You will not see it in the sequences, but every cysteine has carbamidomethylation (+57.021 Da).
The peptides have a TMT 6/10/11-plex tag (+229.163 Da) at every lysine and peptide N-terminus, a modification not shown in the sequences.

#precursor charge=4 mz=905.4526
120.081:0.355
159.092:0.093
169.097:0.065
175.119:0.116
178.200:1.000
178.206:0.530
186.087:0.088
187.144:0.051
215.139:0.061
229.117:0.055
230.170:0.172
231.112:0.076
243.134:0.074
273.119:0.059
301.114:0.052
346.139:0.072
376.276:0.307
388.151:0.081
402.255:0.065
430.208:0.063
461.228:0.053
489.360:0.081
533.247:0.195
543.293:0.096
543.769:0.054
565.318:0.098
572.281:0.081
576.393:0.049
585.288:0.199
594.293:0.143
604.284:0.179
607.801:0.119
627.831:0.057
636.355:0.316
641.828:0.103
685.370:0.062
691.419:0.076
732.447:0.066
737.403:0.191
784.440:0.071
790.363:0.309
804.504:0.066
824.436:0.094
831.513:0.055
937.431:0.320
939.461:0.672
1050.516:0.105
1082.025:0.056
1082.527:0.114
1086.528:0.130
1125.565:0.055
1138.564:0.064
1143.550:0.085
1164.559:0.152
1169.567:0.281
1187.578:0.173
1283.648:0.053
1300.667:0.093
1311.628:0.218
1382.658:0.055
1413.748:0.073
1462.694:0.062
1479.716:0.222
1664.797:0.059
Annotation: {"y1": 175.119, "y4": 533.247, "y5": 604.284, "y6": 790.363, "y7": 937.431, "y8": 1050.516, "y9": 1164.559, "y10": 1311.628, "y11": 1382.658, "y12": 1479.716, "y14": 1664.797, "b2": 402.255, "b3": 565.318, "b4": 636.355, "b5": 737.403, "b6": 824.436, "b7": 939.461, "b8": 1086.528, "b9": 1187.578, "b10": 1300.667, "b11": 1413.748, "y2-17": 273.119, "y12-17": 1462.694, "b9-18": 1169.567, "internal PA": 169.097, "internal NA": 186.087, "internal TL-28": 187.144, "internal TL": 215.139, "internal LE": 243.134, "internal NPAF": 430.208, "internal PAFNL": 543.293, "F immonium": 120.081, "W immonium": 159.092, "cleaved tag": 230.170}
What it could be: {"ATYATSDFTLLELNNAANPAFNLFWAGWDR": "99%"}
Theoretical neutral mass: 3617.7782 Da | Precursor error: +0.8 ppm | Share of listed intensity explained: 58% | Precursor neutral mass: 3617.781 Da | Order not fixed by the main ion series: A1-T2, E12-A16, A17-N18, G27-D29

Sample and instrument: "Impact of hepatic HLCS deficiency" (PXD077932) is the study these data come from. The biological material was derived from Mus musculus. The sample: run type: fraction series; material: liver; genotype: Hlcs floxed; time: 24 h fasted; tmt mix: eGFP-injected control and iCre-injected Hlcs liver knockout; fraction: 11. Proteolytic enzyme: trypsin. Instrument: Orbitrap Fusion Lumos; fragmentation: HCD.